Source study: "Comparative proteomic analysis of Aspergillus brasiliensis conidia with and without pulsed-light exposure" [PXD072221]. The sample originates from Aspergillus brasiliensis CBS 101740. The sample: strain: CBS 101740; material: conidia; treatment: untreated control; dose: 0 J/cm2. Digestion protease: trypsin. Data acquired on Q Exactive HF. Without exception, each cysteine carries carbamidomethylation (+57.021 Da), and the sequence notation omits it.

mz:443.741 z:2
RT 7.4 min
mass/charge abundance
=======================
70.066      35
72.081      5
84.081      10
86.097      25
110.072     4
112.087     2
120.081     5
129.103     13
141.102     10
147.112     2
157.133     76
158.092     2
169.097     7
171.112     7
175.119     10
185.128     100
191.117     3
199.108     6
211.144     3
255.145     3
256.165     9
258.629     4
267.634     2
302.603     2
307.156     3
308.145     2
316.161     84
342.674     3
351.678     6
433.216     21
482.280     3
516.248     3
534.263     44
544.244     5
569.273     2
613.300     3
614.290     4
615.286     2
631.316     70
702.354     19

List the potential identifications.
ALAPTGNSR
Reliability: 99%

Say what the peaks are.
70.066 -> imm(P), 86.097 -> imm(L/I), 112.087 -> imm(R-NH3), 141.102 -> AP-CO internal, 157.133 -> a(2), 158.092 -> y(1)-NH3, 169.097 -> AP internal, 171.112 -> PT-CO internal, 175.119 -> y(1), 185.128 -> b(2), 199.108 -> PT internal, 256.165 -> b(3), 258.629 -> y(5)-H2O^2, 267.634 -> y(5)^2, 307.156 -> y(6)-H2O^2, 316.161 -> y(6)^2, 342.674 -> y(7)-H2O^2, 351.678 -> y(7)^2, 433.216 -> y(4), 516.248 -> y(5)-H2O, 534.263 -> y(5), 613.300 -> y(6)-H2O, 614.290 -> y(6)-NH3, 631.316 -> y(6), 702.354 -> y(7)

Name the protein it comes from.
Xylulose 5-phosphate/Fructose 6-phosphate phosphoketolase N-terminal domain-containing protein (ASPBRDRAFT_137379, A0A1L9U589), residues 367 to 375.

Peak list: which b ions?
b2 and b3.